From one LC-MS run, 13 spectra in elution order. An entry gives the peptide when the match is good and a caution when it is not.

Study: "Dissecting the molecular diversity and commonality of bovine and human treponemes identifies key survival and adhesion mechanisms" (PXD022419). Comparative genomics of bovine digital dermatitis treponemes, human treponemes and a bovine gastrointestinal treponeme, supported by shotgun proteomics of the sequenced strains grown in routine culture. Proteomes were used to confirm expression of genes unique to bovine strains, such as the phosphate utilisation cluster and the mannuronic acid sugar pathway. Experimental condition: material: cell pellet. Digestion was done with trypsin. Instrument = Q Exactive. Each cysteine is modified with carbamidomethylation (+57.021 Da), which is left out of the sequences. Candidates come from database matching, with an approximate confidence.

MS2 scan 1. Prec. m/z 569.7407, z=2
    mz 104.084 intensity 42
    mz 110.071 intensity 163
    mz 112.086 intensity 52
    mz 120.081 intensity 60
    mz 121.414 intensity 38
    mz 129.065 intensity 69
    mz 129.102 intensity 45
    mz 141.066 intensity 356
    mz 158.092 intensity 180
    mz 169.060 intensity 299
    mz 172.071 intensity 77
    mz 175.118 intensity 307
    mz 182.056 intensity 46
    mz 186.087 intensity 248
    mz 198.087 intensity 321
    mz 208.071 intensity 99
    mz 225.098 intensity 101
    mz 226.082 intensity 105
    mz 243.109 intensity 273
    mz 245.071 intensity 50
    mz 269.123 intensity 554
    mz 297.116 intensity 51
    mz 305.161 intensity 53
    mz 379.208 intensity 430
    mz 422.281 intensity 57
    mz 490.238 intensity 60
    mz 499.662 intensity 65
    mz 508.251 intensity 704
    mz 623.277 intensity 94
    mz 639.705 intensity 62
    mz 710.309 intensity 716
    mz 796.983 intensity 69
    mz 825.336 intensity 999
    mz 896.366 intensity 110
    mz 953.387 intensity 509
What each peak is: y1 +R at 175.118, y3 +GF at 379.208, y4 +E at 508.251, y5 +D at 623.277, y6 +S at 710.309, y7 +D at 825.336, y8 +A at 896.366, y9 +G at 953.387, b2 +AN at 186.087, b3 +G at 243.109, y2-17 at 305.161, y4-18 at 490.238, b2-17 at 169.060, b3-18 at 225.098, b3-17 at 226.082, b4-17 at 297.116, a2 at 158.092, internal GA at 129.065, internal NG at 172.071, immonium R-17 at 112.086, immonium F at 120.081
Best hit: ANGADSDEGFR (99%)
Share of listed intensity explained: 74%
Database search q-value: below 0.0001

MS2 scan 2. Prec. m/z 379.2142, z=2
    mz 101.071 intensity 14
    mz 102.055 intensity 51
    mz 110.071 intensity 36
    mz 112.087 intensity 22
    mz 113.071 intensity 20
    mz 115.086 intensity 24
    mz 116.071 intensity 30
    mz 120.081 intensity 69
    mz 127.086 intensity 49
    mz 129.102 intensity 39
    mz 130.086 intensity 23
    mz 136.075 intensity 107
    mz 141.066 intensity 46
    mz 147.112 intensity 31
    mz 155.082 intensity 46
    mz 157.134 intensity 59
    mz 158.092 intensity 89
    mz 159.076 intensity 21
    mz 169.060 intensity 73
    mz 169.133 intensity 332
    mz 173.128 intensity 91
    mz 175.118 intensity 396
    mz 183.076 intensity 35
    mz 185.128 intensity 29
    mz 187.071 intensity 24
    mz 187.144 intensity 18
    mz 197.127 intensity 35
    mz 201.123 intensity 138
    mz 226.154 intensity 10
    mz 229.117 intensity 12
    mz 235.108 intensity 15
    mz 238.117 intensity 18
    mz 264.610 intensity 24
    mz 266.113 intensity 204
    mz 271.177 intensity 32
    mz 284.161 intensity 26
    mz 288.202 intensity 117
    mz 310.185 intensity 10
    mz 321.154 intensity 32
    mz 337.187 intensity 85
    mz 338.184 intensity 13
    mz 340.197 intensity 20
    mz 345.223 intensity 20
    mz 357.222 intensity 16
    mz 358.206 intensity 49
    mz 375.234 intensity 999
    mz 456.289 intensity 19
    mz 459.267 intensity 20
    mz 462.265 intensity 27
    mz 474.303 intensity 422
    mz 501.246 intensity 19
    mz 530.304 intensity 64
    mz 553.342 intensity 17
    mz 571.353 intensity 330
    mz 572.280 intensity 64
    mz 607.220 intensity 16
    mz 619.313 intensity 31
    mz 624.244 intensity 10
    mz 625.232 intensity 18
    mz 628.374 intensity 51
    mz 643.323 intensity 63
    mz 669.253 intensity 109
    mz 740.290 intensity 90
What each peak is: y1 +R at 175.118, y2 +L at 288.202, y3 +S at 375.234, y4 +V at 474.303, y5 +P at 571.353, y6 +G at 628.374, b2 +EG at 187.071, y1-17 at 158.092, y2-17 at 271.177, y3-18 at 357.222, y3-17 at 358.206, y4-18 at 456.289, y5-18 at 553.342, b2-18 at 169.060, b3-18 at 266.113, a1 at 102.055, a2 at 159.076, internal GP-28 at 127.086, internal GP at 155.082, internal PV-28 at 169.133, internal SL-28 at 173.128, internal PV at 197.127, internal SL at 201.123, internal PVS at 284.161, immonium R-17 at 112.087
Best hit: EGPVSLR (99%)
Share of listed intensity explained: 73%
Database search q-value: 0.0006

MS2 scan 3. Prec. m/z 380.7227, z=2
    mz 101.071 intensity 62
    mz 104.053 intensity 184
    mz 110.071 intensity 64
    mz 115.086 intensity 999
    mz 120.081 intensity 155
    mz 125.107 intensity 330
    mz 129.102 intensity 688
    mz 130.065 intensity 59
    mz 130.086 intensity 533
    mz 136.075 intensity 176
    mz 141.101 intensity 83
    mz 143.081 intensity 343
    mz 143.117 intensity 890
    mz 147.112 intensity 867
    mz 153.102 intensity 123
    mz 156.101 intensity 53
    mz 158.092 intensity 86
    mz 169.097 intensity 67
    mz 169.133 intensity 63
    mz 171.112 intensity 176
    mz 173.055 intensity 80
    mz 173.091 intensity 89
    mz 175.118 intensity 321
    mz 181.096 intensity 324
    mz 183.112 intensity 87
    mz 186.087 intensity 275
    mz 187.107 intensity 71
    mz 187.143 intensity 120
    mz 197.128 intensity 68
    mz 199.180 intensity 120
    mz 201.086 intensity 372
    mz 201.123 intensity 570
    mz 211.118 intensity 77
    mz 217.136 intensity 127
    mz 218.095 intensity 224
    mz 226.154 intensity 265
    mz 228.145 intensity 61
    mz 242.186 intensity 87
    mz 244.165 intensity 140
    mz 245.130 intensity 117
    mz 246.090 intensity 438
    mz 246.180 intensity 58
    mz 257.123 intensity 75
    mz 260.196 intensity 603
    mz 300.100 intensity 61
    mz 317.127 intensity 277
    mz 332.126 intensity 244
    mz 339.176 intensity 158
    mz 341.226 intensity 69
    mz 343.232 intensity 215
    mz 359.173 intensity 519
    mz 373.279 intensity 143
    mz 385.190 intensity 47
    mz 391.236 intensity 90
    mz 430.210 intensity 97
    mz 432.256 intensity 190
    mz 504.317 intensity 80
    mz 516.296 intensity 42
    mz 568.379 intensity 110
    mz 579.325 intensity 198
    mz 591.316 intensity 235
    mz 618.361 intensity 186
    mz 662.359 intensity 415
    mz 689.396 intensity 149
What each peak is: y1 +K at 147.112, y2 +I at 260.196, y3 +L at 373.279, y4 +M at 504.317, y5 +N at 618.361, y6 +A at 689.396, b2 +AA at 143.081, b3 +N at 257.123, y1-18 at 129.102, y1-17 at 130.086, y2-18 at 242.186, a2 at 115.086, internal ANM at 317.127, internal NML at 359.173, internal ANML at 430.210, immonium M at 104.053
Best hit: AANMLIK (99%)
Share of listed intensity explained: 41%
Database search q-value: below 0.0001

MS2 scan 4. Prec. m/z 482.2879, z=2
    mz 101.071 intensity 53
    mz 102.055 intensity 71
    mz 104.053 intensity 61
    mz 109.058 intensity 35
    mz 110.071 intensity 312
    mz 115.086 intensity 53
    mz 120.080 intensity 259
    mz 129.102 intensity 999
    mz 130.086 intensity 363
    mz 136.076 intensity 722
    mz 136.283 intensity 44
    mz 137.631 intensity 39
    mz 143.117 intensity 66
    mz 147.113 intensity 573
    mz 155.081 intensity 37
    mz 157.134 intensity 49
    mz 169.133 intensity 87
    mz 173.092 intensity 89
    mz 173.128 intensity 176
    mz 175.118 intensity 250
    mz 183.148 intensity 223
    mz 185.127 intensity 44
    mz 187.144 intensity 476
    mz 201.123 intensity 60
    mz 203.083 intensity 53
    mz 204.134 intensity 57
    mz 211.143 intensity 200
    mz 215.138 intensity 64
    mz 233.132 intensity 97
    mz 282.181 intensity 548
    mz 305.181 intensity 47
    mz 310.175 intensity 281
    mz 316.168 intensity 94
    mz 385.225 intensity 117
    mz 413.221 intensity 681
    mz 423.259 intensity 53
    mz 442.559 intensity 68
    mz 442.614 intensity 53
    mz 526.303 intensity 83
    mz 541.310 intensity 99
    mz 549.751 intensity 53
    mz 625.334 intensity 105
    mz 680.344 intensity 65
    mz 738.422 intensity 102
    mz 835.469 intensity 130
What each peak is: none
Best hit: unassigned

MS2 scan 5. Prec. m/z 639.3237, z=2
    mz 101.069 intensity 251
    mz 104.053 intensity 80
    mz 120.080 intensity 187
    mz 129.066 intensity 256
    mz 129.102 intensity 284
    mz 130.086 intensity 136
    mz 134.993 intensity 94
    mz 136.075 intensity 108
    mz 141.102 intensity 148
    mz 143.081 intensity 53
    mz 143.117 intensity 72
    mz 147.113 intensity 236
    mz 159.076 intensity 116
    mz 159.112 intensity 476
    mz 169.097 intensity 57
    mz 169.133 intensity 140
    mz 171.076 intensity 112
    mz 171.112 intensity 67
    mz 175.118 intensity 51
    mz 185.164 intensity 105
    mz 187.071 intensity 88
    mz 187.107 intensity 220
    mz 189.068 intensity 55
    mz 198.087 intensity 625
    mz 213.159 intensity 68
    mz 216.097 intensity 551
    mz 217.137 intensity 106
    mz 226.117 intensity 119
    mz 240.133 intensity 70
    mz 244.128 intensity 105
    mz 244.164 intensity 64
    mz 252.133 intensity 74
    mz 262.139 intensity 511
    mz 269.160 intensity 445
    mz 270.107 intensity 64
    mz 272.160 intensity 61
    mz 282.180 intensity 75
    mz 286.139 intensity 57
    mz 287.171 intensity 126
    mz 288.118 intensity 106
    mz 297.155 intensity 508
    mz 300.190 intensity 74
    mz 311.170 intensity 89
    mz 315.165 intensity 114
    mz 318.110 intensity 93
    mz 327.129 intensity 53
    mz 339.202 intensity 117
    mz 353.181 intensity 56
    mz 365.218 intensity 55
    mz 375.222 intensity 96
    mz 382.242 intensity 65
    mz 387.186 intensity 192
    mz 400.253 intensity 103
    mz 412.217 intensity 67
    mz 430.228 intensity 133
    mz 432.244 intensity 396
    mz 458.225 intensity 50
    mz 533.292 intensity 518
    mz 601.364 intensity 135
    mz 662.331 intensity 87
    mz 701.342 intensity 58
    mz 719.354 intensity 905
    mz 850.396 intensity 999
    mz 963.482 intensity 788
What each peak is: y1 +K at 147.113, y2 +D at 262.139, y3 +L at 375.222, y4 +G at 432.244, y5 +T at 533.292, y6 +E at 662.331, y7 +G at 719.354, y8 +M at 850.396, y9 +L at 963.482, b2 +GA at 129.066, b3 +S at 216.097, b4 +V at 315.165, y1-18 at 129.102, y1-17 at 130.086, y2-18 at 244.128, y7-18 at 701.342, b3-18 at 198.087, b4-18 at 297.155, a2 at 101.069, a4 at 287.171, internal GL-28 at 143.117, internal AS at 159.076, internal SV-28 at 159.112, internal SV-18 at 169.097, internal GL at 171.112, internal VL-28 at 185.164, internal GE at 187.071, internal SV at 187.107, internal MG at 189.068, internal VL at 213.159, internal GET-18 at 270.107, internal TGL at 272.160, internal SVL-18 at 282.180, internal GLD at 286.139, internal GET at 288.118, internal SVL at 300.190, internal MGE at 318.110, internal TGLD at 387.186, immonium M at 104.053
Best hit: GASVLMGETGLDK (99%)
Share of listed intensity explained: 78%
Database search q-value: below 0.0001

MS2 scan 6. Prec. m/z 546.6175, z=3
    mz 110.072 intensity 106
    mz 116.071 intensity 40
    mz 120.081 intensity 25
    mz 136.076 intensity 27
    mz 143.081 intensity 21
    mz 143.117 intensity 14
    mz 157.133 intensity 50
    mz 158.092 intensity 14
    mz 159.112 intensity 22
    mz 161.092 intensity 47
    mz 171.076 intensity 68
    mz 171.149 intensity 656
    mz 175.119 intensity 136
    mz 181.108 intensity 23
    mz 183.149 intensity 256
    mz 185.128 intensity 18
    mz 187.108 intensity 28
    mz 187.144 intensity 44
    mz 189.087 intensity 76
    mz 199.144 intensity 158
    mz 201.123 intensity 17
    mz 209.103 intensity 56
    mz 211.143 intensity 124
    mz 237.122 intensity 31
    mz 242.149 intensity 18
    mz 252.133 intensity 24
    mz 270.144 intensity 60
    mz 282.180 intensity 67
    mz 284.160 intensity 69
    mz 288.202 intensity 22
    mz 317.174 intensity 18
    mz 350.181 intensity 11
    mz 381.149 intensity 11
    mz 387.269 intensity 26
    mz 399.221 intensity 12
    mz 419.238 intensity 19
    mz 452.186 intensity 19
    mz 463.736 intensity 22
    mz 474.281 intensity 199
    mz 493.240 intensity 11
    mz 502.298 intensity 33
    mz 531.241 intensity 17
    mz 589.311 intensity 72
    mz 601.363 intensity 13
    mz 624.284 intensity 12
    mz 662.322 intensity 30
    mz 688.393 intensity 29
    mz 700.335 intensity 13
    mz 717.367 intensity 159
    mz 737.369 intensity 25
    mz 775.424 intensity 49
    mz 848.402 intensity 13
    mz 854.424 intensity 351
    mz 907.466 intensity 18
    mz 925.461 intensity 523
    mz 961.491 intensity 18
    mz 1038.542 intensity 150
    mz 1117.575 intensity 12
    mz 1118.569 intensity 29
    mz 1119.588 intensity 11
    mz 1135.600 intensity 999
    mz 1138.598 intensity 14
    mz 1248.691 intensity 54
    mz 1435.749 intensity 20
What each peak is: y1 +R at 175.119, y3 +IV at 387.269, y4 +D at 502.298, y5 +V at 601.363, y6 +S at 688.393, y7 +S at 775.424, y1-17 at 158.092, a2 at 237.122, immonium Y at 136.076
Best hit: TYLEEGAVSSVDIVR (90%)
Share of listed intensity explained: 7%
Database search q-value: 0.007

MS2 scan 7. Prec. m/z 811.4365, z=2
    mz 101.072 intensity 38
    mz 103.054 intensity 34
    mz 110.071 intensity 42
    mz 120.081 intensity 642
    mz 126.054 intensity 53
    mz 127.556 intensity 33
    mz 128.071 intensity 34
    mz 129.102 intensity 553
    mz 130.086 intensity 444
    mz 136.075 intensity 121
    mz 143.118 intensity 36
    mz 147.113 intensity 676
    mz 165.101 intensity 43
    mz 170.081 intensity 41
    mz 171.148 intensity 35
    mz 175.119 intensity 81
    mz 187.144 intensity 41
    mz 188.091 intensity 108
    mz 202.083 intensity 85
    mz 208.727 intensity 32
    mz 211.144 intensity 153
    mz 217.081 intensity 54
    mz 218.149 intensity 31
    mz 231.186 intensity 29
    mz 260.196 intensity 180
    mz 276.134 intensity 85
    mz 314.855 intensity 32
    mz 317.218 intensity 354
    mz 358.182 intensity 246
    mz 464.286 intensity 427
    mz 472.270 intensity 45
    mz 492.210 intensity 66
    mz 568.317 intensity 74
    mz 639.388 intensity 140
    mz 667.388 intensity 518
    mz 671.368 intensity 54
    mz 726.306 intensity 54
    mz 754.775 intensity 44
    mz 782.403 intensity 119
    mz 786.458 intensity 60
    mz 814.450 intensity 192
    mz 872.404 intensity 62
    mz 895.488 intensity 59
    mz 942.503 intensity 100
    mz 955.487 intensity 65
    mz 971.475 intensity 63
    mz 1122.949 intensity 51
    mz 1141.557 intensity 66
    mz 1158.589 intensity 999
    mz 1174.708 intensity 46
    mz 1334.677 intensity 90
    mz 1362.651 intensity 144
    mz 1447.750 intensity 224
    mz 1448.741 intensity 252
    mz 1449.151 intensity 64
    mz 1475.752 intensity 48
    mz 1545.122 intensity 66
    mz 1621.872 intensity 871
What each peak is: y1 +K at 147.113, y2 +L at 260.196, y3 +G at 317.218, y4 +F at 464.286, y8 at 955.487, b2 +NS at 202.083, b3 +R at 358.182, b5 +PL at 568.317, b6 +V at 667.388, b7 +F at 814.450, b8 +Q at 942.503, b10 +TD at 1158.589, b13 +FGL at 1475.752, y1-18 at 129.102, y1-17 at 130.086, b10-17 at 1141.557, a6 at 639.388, a7 at 786.458, parent at 1621.872, internal TD at 217.081, internal FQ at 276.134, internal FQTD at 492.210, immonium Q at 101.072, immonium F at 120.081
Best hit: NSRPLVFQTDFGLK (99%)
Share of listed intensity explained: 74%
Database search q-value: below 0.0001
Looks chimeric with: LPLTDNQIVVGSNIVGDTHSEVK [z=3] - b2 at 211.144, b7 at 782.403, y8 at 872.404, b8 at 895.488, y9 at 971.475

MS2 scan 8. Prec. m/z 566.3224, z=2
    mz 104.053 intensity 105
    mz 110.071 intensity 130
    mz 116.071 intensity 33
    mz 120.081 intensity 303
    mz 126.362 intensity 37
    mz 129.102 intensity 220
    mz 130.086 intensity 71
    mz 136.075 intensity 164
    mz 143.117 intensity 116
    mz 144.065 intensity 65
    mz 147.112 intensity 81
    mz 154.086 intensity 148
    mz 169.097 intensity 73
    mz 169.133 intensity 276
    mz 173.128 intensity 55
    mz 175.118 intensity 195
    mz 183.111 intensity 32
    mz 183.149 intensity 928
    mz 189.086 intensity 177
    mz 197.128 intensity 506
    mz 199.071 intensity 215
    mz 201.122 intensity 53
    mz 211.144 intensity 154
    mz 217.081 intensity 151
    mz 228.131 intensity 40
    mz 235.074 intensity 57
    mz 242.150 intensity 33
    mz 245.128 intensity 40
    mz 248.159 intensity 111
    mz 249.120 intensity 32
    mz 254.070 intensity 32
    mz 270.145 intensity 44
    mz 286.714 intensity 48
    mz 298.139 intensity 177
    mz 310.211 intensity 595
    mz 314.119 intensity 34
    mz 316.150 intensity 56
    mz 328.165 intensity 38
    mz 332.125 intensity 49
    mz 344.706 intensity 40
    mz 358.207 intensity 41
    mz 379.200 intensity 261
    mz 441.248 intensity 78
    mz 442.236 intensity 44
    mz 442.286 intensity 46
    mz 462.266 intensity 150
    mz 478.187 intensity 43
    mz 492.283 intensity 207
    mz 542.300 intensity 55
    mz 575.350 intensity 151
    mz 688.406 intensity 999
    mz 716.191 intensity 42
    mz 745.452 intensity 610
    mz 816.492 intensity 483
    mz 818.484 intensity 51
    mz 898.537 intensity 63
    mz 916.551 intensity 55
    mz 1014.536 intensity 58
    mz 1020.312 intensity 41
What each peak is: y1 +R at 175.118, y4 +SLS at 462.266, y5 +I at 575.350, y7 +GL at 745.452, y8 +A at 816.492, b2 +DT at 217.081, b3 +V at 316.150, y3-17 at 358.207, y9-17 at 898.537, b2-18 at 199.071, b3-18 at 298.139, a2 at 189.086, internal VAG at 228.131, internal AGL at 242.150
Best hit: DTVAGLISLSR (99%)
Share of listed intensity explained: 28%
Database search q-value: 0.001

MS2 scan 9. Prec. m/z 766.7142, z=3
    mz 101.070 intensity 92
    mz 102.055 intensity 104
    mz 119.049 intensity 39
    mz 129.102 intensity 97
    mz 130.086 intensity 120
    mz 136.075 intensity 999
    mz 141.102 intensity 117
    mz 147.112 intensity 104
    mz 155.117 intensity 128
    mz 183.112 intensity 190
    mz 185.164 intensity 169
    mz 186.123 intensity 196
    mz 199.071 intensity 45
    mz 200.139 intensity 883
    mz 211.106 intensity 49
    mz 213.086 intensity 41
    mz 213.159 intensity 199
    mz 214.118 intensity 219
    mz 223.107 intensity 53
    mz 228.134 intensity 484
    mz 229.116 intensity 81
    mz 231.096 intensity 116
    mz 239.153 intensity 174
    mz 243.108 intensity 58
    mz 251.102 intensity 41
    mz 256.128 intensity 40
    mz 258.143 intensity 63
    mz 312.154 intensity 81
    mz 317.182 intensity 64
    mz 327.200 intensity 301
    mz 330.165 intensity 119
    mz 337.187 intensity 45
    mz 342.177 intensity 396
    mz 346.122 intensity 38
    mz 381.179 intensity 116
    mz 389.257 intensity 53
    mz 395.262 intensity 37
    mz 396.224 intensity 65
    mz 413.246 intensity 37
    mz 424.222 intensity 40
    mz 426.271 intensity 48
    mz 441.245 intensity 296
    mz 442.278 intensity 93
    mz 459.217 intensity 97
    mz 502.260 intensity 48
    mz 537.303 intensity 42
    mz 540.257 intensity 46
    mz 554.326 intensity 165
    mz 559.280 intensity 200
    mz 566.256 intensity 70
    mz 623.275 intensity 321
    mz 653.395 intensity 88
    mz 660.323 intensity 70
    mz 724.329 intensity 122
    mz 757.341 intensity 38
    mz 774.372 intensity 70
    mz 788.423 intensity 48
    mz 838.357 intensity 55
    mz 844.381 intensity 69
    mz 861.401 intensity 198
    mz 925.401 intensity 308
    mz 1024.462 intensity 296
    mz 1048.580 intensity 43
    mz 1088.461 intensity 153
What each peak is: y1 +K at 147.112, y3 +M[Oxidation]S at 381.179, y5 +GQ at 566.256, y6 +G at 623.275, y7 +T at 724.329, y8 +N at 838.357, y9 +S at 925.401, y10 +Y at 1088.461, b2 +NI at 228.134, b3 +N at 342.177, b4 +V at 441.245, b5 +L at 554.326, b6 +V at 653.395, y1-18 at 129.102, y1-17 at 130.086, y3-64 at 317.182, y5-64 at 502.260, y6-64 at 559.280, y8-64 at 774.372, y9-64 at 861.401, y10-64 at 1024.462, b2-17 at 211.106, b4-17 at 424.222, b5-17 at 537.303, a2 at 200.139, a4 at 413.246, internal VL-28 at 185.164, internal NV-28 at 186.123, internal TE-18 at 213.086, internal VL at 213.159, internal NV at 214.118, internal YS-28 at 223.107, internal LD at 229.116, internal TE at 231.096, internal GGQ at 243.108, internal YS at 251.102, internal LDT-18 at 312.154, internal INV at 327.200, internal LDT at 330.165, internal DTE at 346.122, internal NVLV at 426.271, immonium Q at 101.070, immonium E at 102.055, immonium Y at 136.075
Best hit: NINVLVLDTEVYSNTGGQM[Oxidation]SK (99%)
Share of listed intensity explained: 84%
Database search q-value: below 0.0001

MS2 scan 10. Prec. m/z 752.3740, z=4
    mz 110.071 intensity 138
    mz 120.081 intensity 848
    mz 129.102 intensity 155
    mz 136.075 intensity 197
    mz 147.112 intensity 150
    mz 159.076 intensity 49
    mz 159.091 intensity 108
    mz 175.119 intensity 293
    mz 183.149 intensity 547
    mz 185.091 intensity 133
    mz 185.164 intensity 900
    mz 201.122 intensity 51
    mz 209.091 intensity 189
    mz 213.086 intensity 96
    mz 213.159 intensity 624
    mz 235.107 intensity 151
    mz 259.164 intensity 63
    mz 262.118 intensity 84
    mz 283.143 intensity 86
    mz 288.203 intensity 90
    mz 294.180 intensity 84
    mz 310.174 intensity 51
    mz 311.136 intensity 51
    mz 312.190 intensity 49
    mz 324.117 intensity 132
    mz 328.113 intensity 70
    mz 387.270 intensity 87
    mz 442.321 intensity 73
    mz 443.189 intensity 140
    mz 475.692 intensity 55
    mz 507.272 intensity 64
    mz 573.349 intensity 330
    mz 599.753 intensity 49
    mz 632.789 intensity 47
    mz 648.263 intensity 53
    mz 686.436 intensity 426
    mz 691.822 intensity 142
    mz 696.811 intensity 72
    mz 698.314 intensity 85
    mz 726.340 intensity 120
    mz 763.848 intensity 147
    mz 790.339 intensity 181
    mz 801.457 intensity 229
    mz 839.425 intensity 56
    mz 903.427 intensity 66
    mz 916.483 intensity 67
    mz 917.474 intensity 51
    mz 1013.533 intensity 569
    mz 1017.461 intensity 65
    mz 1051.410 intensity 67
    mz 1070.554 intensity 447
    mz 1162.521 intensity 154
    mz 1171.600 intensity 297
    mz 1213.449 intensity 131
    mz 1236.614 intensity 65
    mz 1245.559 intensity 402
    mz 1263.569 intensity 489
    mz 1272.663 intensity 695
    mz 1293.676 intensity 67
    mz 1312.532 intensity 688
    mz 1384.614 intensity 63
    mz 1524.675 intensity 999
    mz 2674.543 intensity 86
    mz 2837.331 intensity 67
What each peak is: y1 +R at 175.119, y2 +L at 288.203, y3 +V at 387.270, y4 +W at 573.349, y5 +I at 686.436, y6 +D at 801.457, y7 +D at 916.483, y8 +P at 1013.533, y8^2 at 507.272, y9 +G at 1070.554, y10 +T at 1171.600, y11 +T at 1272.663, b2 +VL at 213.159, b11 at 1162.521, b12 +T at 1263.569, b14 +FN at 1524.675, b12-18 at 1245.559, b13-18^2 at 696.811, a2 at 185.164, internal TG at 159.076, internal PD-28 at 185.091, internal PD at 213.086, internal FN at 262.118, internal PIT-18 at 294.180, internal PIT at 312.190, internal PDD at 328.113, internal PDDIWV at 726.340, immonium H at 110.071, immonium F at 120.081, immonium W at 159.091
Best hit: VLVGGMHHESDTFNPITTGPDDIWVLR (99%)
Share of listed intensity explained: 68%
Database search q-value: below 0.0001

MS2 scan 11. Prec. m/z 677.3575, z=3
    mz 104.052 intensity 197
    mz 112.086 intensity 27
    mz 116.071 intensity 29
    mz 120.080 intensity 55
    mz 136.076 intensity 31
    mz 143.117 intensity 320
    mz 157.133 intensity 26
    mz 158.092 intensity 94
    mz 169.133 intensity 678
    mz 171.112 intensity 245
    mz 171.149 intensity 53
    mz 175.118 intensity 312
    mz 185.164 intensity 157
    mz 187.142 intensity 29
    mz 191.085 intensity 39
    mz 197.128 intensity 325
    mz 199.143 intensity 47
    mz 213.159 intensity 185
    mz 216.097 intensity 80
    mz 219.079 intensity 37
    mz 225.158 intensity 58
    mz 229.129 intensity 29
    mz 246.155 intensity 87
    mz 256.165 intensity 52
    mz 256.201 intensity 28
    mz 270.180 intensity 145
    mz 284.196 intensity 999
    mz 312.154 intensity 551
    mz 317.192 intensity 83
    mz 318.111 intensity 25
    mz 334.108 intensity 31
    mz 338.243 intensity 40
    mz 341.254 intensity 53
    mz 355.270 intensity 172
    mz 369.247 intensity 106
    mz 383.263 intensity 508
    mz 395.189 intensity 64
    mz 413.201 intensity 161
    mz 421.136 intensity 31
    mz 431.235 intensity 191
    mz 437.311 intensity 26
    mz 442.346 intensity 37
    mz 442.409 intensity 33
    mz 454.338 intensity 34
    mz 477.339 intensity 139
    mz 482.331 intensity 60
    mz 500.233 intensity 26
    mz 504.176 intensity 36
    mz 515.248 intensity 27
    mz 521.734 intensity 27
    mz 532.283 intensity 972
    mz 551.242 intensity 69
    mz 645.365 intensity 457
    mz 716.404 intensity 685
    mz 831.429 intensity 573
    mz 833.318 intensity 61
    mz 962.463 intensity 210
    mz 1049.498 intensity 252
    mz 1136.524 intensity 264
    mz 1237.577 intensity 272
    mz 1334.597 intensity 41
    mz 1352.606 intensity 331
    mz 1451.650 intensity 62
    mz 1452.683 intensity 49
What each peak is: y1 +R at 175.118, y2 +A at 246.155, y3 +A at 317.192, y4 +N at 431.235, y5 +T at 532.283, y6 +I at 645.365, y7 +A at 716.404, y8 +D at 831.429, y9 +M at 962.463, y10 +S at 1049.498, y11 +S at 1136.524, y12 +T at 1237.577, y13 +D at 1352.606, b2 +GL at 171.112, b3 +I at 284.196, b4 +V at 383.263, b5 +V at 482.331, y1-17 at 158.092, y2-17 at 229.129, y13-18 at 1334.597, a2 at 143.117, a3 at 256.201, a4 at 355.270, a5 at 454.338, internal VP-28 at 169.133, internal VV-28 at 171.149, internal IV-28 at 185.164, internal SM-28 at 191.085, internal VP at 197.128, internal VV at 199.143, internal IV at 213.159, internal TN at 216.097, internal SM at 219.079, internal PVD at 312.154, internal MDA at 318.111, internal SMD at 334.108, internal PVDT at 413.201, internal SSMD at 421.136, internal PVDTS at 500.233, immonium M at 104.052, immonium R-17 at 112.086
Best hit: GLIVVPVDTSSMDAITNAAR (99%)
Share of listed intensity explained: 89%
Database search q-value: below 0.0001

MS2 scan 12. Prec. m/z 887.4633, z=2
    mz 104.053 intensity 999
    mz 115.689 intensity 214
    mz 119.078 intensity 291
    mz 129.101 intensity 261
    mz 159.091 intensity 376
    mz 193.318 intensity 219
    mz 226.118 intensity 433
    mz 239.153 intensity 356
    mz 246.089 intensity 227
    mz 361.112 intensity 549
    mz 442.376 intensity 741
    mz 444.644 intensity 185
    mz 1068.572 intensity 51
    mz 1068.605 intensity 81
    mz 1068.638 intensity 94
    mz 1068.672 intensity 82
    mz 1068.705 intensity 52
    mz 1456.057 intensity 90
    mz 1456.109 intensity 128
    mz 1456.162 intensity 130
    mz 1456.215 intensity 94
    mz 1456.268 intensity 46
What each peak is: y9 at 1068.638, b2 +MN at 246.089, b3 +D at 361.112, y1-18 at 129.101, immonium M at 104.053
Best hit: MNDITMPQLLQQITK (60%); or another sequence or form (40%)

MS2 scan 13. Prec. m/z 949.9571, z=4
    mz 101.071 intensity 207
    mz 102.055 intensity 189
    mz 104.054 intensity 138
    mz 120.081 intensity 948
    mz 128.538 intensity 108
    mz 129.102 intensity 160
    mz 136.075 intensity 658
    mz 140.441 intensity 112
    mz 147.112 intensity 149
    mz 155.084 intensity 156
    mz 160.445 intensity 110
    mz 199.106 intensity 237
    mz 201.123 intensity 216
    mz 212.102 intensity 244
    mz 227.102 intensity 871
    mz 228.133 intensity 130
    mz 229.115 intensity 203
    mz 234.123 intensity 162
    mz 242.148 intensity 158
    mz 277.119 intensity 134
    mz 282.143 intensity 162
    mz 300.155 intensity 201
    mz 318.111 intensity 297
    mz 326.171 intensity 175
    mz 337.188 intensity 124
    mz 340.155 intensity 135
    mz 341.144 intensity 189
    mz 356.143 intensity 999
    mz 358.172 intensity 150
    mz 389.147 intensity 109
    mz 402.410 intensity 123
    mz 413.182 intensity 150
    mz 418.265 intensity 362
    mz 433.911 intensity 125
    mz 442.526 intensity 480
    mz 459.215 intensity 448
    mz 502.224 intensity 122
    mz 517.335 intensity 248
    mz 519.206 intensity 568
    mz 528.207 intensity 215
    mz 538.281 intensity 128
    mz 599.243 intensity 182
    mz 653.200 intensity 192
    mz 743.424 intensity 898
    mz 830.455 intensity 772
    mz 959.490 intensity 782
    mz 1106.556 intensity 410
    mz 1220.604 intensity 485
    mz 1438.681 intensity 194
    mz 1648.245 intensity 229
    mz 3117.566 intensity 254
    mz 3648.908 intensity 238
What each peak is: y1 +K at 147.112, y4 +GTL at 418.265, y5 +V at 517.335, y7 +PE at 743.424, y8 +S at 830.455, y9 +E at 959.490, y10 +F at 1106.556, y11 +N at 1220.604, b2 +EV at 229.115, b3 +A at 300.155, y1-18 at 129.102, b3-18 at 282.143, b4-18 at 413.182, b5-18 at 528.207, b6-18 at 599.243, a1 at 102.055, a2 at 201.123, internal PE-28 at 199.106, internal PE at 227.102, internal LN at 228.133, internal IQ at 242.148, internal AMD at 318.111, internal PEV at 326.171, internal PEE at 356.143, internal QTQ at 358.172, internal AMDA at 389.147, internal PEEY at 519.206, immonium Q at 101.071, immonium M at 104.054, immonium F at 120.081, immonium Y at 136.075
Best hit: EVAMDAITNSDQSIQTQLPEEYLNFESPEVGTLK (90%)
Share of listed intensity explained: 74%
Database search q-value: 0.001